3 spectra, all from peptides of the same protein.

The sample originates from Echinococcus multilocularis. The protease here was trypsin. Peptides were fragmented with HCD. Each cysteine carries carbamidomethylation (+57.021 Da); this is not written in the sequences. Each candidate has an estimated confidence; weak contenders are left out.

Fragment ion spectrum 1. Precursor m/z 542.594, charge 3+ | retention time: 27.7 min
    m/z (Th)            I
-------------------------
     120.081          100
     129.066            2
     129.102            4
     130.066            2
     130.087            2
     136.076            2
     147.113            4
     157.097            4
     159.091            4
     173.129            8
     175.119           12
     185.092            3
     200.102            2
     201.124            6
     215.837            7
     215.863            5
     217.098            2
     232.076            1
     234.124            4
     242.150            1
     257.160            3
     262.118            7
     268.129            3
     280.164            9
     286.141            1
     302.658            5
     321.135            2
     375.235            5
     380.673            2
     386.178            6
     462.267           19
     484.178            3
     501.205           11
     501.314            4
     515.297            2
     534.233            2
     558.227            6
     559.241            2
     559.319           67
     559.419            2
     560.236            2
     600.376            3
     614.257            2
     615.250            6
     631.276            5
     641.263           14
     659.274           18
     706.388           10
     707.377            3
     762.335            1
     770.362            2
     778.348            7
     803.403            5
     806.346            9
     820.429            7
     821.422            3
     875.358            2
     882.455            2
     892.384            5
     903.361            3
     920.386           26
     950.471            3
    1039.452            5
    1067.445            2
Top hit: RNDDGTFNFPSTVR - 99%
Peak assignments: y1+ +R at 175.119, y3+ +TV at 375.235, y4+ +S at 462.267, y5+ +P at 559.319, y5++ at 280.164, y6+ +F at 706.388, y7+ +N at 820.429, b3+ +RND at 386.178, b4+ +D at 501.205, b5+ +G at 558.227, b6+ +T at 659.274, b7+ +F at 806.346, b8+ +N at 920.386, b9+ +F at 1067.445, b9++ at 534.233, y2-NH3+ at 257.160, y7-NH3+ at 803.403, y8-NH3+ at 950.471, b4-NH3+ at 484.178, b6-H2O+ at 641.263, b6-H2O++ at 321.135, b8-NH3+ at 903.361, a6+ at 631.276, a7+ at 778.348, a9+ at 1039.452, int. PS-CO at 157.097, int. TV-CO at 173.129, int. PS at 185.092, int. TV at 201.124, int. FN-CO at 234.124, int. FN at 262.118, int. PST-H2O at 268.129, int. PST at 286.141, F immonium at 120.081

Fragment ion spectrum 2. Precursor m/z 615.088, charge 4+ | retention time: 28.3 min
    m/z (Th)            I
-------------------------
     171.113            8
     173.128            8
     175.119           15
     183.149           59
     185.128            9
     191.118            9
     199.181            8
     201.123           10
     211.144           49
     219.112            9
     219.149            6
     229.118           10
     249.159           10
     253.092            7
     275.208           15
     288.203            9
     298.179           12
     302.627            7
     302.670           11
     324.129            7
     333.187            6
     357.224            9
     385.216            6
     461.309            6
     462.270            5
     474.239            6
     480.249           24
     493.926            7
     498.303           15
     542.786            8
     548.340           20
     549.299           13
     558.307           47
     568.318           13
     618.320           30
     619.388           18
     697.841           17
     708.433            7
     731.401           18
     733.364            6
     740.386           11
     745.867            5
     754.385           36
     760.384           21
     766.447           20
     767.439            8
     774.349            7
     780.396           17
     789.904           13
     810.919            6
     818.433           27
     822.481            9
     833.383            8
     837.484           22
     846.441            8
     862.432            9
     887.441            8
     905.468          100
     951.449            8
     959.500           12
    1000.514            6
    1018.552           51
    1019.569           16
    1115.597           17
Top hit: SLRPNPDGKHEYLIAFASSVKK - 99%
Peak assignments: y2+ +KK at 275.208, y4+ +SV at 461.309, y5+ +S at 548.340, y6+ +A at 619.388, y7+ +F at 766.447, y8+ +A at 837.484, b2+ +SL at 201.123, b3+ +R at 357.224, b5+ +PN at 568.318, b6++ +P at 333.187, b7+ +D at 780.396, b12++ at 697.841, b13++ +L at 754.385, b14++ +I at 810.919, b15++ +A at 846.441, b10-H2O++ at 542.786, b13-NH3++ at 745.867, a2+ at 173.128

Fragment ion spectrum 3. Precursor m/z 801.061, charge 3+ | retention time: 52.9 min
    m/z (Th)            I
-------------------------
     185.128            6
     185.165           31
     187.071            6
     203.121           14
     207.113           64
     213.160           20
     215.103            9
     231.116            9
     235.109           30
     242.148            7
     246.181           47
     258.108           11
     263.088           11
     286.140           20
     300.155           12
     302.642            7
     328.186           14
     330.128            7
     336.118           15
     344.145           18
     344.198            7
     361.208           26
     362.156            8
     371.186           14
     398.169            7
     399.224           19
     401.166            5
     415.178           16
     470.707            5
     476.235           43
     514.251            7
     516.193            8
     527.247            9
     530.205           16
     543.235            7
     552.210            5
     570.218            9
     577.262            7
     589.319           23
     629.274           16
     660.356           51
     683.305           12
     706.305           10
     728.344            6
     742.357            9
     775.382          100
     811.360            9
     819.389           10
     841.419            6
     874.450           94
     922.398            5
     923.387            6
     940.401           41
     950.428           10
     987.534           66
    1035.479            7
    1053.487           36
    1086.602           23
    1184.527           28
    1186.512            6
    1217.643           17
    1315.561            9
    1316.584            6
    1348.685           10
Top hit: AYYGDLQEIMMVLVDAIDDVK - 99%
Peak assignments: y2+ +VK at 246.181, y3+ +D at 361.208, y4+ +D at 476.235, y5+ +I at 589.319, y6+ +A at 660.356, y7+ +D at 775.382, y8+ +V at 874.450, y9+ +L at 987.534, y10+ +V at 1086.602, y11+ +M at 1217.643, y12+ +M at 1348.685, b2+ +AY at 235.109, b3+ +Y at 398.169, b5+ +GD at 570.218, b6+ +L at 683.305, b7+ +Q at 811.360, b8+ +E at 940.401, b9+ +I at 1053.487, b10+ +M at 1184.527, b11+ +M at 1315.561, b5-H2O+ at 552.210, b8-H2O+ at 922.398, b9-H2O+ at 1035.479, a2+ at 207.113, int. AI at 185.128, int. VL-CO at 185.165, int. DA at 187.071, int. MV-CO at 203.121, int. VL at 213.160, int. VD at 215.103, int. MV at 231.116, int. LQ at 242.148, int. QE at 258.108, int. MM at 263.088, int. GDL at 286.140, int. DAI at 300.155, int. LVD at 328.186, int. DDV at 330.128, int. YGD at 336.118, int. IDD at 344.145, int. MVL at 344.198, int. MMV at 362.156, int. LVDA at 399.224, int. DAID at 415.178

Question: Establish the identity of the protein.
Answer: Dipeptidyl peptidase 3 (EmuJ_001028100, A0A068YK72).

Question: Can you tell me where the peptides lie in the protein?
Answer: SLRPNPDGKHEYLIAFASSVKK (199-220), AYYGDLQEIMMVLVDAIDDVK (237-257), RNDDGTFNFPSTVR (452-465).

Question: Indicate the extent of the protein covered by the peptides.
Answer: The sequence coverage is 57 of 726 residues, equal to 8%.